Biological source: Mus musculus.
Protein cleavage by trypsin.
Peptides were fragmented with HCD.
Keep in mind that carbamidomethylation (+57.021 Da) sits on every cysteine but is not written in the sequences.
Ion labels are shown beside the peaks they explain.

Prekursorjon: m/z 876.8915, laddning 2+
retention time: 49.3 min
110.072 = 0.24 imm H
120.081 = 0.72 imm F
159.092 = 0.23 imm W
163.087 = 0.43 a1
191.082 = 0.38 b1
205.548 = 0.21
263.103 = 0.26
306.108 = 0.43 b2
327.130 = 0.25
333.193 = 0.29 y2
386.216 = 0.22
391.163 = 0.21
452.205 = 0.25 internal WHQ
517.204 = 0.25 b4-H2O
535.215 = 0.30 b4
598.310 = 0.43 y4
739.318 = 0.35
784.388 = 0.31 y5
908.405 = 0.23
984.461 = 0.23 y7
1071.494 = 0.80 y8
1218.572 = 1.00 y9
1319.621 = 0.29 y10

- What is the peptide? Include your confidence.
  [Carbamyl]-FDQTFSAEWHQWK (0.85)

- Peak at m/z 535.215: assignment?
  m/z 535.215 = b4; the first 4 residues (FDQT), charge 1+.